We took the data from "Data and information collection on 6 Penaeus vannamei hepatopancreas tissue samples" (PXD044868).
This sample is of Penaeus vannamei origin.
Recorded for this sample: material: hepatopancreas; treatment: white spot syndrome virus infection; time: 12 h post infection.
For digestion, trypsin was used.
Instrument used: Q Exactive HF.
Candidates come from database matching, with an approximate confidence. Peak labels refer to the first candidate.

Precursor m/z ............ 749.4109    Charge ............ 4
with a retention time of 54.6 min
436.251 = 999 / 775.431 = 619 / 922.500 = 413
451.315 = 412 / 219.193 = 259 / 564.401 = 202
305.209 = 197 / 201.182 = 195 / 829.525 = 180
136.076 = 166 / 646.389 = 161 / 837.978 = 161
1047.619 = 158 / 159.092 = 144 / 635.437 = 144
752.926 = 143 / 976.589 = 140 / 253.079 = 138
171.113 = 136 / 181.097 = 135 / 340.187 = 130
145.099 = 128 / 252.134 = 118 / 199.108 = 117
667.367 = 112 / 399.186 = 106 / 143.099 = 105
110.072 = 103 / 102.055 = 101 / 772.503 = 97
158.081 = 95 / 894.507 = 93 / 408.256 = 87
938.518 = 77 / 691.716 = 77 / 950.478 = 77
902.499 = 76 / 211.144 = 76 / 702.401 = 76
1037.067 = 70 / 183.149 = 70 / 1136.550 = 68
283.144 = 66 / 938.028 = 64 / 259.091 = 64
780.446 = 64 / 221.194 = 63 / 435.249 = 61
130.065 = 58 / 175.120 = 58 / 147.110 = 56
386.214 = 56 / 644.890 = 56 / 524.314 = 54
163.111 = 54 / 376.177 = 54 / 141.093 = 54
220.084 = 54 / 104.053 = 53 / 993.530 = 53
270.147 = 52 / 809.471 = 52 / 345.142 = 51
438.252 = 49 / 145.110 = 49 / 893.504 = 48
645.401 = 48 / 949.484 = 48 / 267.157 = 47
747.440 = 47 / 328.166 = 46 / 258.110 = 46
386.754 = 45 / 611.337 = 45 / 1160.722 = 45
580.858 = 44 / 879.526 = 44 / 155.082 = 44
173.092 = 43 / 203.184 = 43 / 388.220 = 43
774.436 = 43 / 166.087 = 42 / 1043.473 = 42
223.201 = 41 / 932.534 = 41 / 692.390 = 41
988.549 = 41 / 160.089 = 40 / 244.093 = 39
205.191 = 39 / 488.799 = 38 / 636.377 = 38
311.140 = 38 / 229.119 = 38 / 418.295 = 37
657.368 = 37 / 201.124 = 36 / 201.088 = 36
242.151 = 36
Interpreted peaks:
102.06,imm. E
104.05,imm. M
110.07,imm. H
145.10,int(TA-CO)
155.08,int(TA-H2O)
171.11,int(GL)
173.09,int(TA)
181.10,int(PT-H2O)
183.15,int(PL-CO)
199.11,int(PT)
201.09,int(AE)
211.14,int(PL)
242.15,int(QL)
244.09,int(DQ)
252.13,int(PTA-H2O)
258.11,int(AEG)
270.15,int(PTA)
340.19,int(PLE)
345.14,int(TDQ)
386.75,y4++
399.19,int(PTAE)
408.26,a1+
436.25,b1+
451.32,y1+
488.80,y6++
524.31,y7++
564.40,y2+
580.86,y8++
635.44,y3+
636.38,y9-NH3++
644.89,y9++
646.39,b3+
691.72,y17+++
702.40,y10++
747.44,a4+
752.93,y11++
772.50,y4+
775.43,b4+
809.47,y12++
829.53,y5+
837.98,y13++
893.50,y14-H2O++
894.51,a5+
902.50,y14++
922.50,b5+
938.03,y15++
976.59,y6+
988.55,y16++
1037.07,y17++
1047.62,y7+
1160.72,y8+
Candidates, best first:
1) (+304.21)-MPLEFPTAEGLTDQLAFGHALK(+304.21), 99%
Modified residues: an iTRAQ 8-plex tag on the N-terminus and an iTRAQ 8-plex tag on K22; Matched intensity: 66%; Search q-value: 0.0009; Protein: Transgelin (C7M84_003918, A0A423TLY4); Location: 69-90; Taxon: Penaeus vannamei; Measured neutral mass: 2993.614 Da